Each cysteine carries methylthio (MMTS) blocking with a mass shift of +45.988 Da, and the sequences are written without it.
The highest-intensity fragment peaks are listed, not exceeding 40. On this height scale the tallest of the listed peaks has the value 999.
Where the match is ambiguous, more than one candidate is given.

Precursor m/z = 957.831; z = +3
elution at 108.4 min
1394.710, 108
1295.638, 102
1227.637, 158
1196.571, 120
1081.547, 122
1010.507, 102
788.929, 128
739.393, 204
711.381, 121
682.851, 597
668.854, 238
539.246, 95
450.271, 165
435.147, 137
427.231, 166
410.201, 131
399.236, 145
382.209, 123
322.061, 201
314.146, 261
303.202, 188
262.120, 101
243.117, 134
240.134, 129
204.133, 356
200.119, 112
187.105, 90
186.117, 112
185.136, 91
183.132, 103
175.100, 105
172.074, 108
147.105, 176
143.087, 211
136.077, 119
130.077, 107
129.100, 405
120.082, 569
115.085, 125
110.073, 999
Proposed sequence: AAGNIEKPLEGFHIVVDAGNGAGGFFVGK
Confidence: 90%
Alternative assignments: none
PTMs: none; Molecular formula: C131H199N35O38; Calculated monoisotopic mass: 2870.4715 Da; Intensity explained: 68%; Backbone bonds with an ion: 13 of 28; Neutral mass: 2870.471 Da; Order not shown by the fragments: A1-N4, E6-F12, G19-A22, G23-F25, G28-K29
Peak identities:
1394.710, 108 "y15"
1295.638, 102 "y14"
1227.637, 158 "b12"
1196.571, 120 "y13"
1081.547, 122 "y12"
1010.507, 102 "y11"
788.929, 128 "b15 2+"
739.393, 204 "b14 2+"
711.381, 121 "y7"
682.851, 597 "b13 2+"
668.854, 238 "unassigned"
539.246, 95 "b6-NH3"
450.271, 165 "y4"
435.147, 137 "unassigned"
427.231, 166 "b5"
410.201, 131 "b5-NH3"
399.236, 145 "a5"
382.209, 123 "b8-H2O 2+"
322.061, 201 "unassigned"
314.146, 261 "b4"
303.202, 188 "y3"
262.120, 101 "internal GGF"
243.117, 134 "unassigned"
240.134, 129 "unassigned"
204.133, 356 "y2"
200.119, 112 "unassigned"
187.105, 90 "y2-NH3"
186.117, 112 "unassigned"
185.136, 91 "unassigned"
183.132, 103 "unassigned"
175.100, 105 "unassigned"
172.074, 108 "unassigned"
147.105, 176 "unassigned"
143.087, 211 "unassigned"
136.077, 119 "unassigned"
130.077, 107 "unassigned"
129.100, 405 "unassigned"
120.082, 569 "Imm-F"
115.085, 125 "a2"
110.073, 999 "Imm-H"

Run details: The sample material stems from Solanum tuberosum. Sample details: material: tuber tissue. Proteins were proteolysed with trypsin. Instrument = Q Exactive.